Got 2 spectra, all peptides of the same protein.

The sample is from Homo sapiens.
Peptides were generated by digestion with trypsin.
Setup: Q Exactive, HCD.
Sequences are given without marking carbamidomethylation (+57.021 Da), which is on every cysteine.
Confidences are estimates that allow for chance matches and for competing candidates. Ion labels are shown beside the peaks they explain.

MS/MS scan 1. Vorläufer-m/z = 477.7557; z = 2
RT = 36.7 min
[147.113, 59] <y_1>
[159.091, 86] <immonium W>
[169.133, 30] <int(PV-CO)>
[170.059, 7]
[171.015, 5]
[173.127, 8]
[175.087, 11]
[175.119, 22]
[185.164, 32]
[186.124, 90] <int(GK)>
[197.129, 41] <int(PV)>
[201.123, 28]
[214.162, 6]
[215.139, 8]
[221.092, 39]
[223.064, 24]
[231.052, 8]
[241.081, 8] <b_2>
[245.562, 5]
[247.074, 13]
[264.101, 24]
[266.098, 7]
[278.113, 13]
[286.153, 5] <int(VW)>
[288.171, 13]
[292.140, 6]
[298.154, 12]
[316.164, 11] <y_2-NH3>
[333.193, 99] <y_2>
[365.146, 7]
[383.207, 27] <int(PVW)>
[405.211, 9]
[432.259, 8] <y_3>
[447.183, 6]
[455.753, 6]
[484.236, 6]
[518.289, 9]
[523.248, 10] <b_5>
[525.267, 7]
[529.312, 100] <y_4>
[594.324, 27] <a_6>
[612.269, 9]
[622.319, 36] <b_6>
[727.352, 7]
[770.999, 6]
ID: (pyro)-QEGKPVWK 99%

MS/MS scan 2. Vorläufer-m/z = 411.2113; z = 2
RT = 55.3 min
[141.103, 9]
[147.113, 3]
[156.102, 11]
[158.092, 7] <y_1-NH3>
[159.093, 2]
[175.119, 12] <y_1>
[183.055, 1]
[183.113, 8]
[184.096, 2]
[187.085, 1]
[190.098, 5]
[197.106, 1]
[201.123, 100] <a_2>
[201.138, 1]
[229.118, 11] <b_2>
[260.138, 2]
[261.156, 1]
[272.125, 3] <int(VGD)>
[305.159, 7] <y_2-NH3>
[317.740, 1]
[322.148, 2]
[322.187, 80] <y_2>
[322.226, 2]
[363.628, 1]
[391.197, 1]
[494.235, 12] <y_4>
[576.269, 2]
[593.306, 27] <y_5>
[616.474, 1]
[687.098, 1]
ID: DIVGDFR 95%

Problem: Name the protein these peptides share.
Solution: Mitochondrial enolase superfamily member 1 (ENOSF1, Q7L5Y1).

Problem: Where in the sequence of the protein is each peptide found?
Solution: DIVGDFR (83-89), QEGKPVWK (129-136).

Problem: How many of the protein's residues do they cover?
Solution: 15 of 443 residues (3%).